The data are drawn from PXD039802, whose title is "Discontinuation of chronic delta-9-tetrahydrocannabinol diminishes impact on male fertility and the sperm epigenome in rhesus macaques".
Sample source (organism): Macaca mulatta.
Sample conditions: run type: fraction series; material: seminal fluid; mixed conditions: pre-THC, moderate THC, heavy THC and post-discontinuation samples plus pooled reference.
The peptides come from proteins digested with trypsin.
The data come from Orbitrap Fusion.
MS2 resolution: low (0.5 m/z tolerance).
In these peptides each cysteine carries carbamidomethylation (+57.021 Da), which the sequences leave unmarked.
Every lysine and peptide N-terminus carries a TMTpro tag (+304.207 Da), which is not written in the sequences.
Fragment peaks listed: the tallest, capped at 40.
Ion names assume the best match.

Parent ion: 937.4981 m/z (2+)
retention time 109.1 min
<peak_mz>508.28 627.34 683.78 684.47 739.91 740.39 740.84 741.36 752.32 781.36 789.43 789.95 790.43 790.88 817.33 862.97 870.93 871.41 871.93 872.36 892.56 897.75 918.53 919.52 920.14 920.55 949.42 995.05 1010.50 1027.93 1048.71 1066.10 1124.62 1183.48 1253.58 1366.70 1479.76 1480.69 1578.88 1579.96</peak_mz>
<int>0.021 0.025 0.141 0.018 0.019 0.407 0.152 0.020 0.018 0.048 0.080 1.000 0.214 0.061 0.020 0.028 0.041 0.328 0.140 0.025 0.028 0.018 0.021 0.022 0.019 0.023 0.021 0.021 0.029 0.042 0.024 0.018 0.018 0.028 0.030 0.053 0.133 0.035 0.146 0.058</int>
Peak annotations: 1578.88 b11, 1479.76 b10, 1579.96 b11 iso1, 1366.70 b9, 781.36 b4, 1480.69 b10 iso1, 1253.58 b8, 1010.50 b6, 508.28 y4, 1124.62 b7
Top candidate: DIFTTQNELLVYN
Estimated probability: 0.90
Alternative assignments: none
Chemical formula: C79[13C]7H133N17[15N]2O27
Monoisotopic mass: 1872.9794 Da
Mass error: +1.2 ppm
Backbone bonds with an ion: 7 of 12
Precursor neutral mass: 1872.982 Da
Specificity: one end was not made by the enzyme